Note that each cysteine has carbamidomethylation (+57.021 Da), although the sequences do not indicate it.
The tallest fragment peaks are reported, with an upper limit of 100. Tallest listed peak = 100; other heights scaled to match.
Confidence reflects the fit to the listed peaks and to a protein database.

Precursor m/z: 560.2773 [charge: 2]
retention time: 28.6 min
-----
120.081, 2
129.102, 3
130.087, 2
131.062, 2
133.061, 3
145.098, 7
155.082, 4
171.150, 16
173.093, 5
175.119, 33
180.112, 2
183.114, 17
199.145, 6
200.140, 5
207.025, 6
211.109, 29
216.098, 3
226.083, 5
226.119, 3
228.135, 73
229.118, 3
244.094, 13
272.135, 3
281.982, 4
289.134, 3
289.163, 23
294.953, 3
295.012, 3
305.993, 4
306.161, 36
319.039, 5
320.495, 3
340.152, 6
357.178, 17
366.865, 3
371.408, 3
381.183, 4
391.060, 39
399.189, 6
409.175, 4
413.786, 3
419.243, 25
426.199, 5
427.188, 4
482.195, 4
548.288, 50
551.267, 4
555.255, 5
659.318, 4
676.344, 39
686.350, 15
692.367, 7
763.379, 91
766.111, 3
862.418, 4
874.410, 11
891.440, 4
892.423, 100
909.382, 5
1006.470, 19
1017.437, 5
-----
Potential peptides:
- LNQ(deam)SQEIMR, 0.99
PTMs: deamidation on Q3 | Error: +0.9 ppm | Share of listed intensity explained: 69% | Backbone bonds with an ion: 8 of 8 | From protein: V-type proton ATPase 116 kDa subunit a 2 (ATP6V0A2, Q9Y487) | Location: 437-445 | Observed mass: 1118.540 Da
Peak labels:
* 892.423 = y7
* 763.379 = y6
* 228.135 = b2
* 548.288 = y4
* 676.344 = y5
* 306.161 = y2
* 175.119 = y1
* 211.109 = b2-NH3
* 419.243 = y3
* 1006.470 = y8
* 357.178 = b3
* 244.094 = int(NQ(deam))
* 874.410 = y7-H2O
* 340.152 = b3-NH3
* 426.199 = b4-H2O
* 200.140 = a2
* 659.318 = y5-NH3
* 427.188 = b4-NH3
* 289.134 = y2-NH3
* 216.098 = int(SQ)

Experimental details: Sample: Homo sapiens. Proteolysis: trypsin. Ions fragmented via HCD.